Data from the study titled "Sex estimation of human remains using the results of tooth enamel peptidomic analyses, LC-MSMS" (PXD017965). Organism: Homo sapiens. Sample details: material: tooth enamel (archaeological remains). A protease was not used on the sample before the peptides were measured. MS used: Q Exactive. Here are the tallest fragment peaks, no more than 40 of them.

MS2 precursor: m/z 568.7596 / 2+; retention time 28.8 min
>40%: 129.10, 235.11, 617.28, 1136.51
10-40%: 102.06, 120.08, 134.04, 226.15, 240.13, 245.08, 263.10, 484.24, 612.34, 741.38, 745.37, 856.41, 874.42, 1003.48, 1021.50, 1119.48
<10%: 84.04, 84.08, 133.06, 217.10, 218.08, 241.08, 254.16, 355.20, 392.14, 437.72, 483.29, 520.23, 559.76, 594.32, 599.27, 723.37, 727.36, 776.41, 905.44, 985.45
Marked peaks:
y1 134.04
y4 520.23
y5 617.28
y6 745.37
y8 1021.50
b2 263.10
b3 392.14
b7 874.42
b7++ 437.72
b8 1003.48
y2-H2O 245.08
y5-H2O 599.27
y6-H2O 727.36
b7-H2O 856.41
b8-H2O 985.45
a2 235.11
precursor-H2O++ 559.76
precursor 1136.51
int(KP) 226.15
int(EKP) 355.20
int(EKPK) 483.29
int(PKEE) 484.24
immonium E-H2O 84.04
immonium K-NH3 84.08
immonium E 102.06
immonium F 120.08
Candidates:
* DFEKPKEED (0.99)
Formula: C49H73N11O20
Calculated mass: 1135.5033 Da
Error: +1.2 ppm
Intensity explained: 80%
Cleavages seen: 7 of 8
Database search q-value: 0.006
Taxon: Homo sapiens